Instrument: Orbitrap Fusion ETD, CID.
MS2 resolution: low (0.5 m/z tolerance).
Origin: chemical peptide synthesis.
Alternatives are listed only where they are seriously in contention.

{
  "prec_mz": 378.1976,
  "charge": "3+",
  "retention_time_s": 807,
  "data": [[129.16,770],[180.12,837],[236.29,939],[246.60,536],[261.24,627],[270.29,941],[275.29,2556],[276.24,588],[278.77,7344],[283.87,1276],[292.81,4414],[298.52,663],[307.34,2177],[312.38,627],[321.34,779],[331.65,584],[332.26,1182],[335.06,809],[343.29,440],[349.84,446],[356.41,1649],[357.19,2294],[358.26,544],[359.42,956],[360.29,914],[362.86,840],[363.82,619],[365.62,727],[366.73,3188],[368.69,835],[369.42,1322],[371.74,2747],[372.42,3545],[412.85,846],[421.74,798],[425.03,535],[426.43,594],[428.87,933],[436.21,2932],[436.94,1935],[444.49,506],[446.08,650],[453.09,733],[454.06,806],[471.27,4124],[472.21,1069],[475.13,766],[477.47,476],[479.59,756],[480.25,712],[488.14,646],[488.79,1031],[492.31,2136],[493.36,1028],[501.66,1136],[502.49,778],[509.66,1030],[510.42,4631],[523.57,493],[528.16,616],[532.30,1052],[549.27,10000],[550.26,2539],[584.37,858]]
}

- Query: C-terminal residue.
  K (lysine).

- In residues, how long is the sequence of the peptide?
  It contains 10 residues.

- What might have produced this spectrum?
  #1 LKNDLGC[Carbamidomethyl]QGK (prob. 0.99)

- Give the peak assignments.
  129.16: y1-H2O
236.29: b4 2+
275.29: y5 2+
283.87: b5-H2O 2+
292.81: b5 2+
321.34: b6 2+
332.26: y3
372.42: p-H2O 3+
471.27: b4
472.21: b4 13C
492.31: y4
510.42: y9 2+
532.30: y5-NH3
549.27: y5
550.26: y5 13C
584.37: b5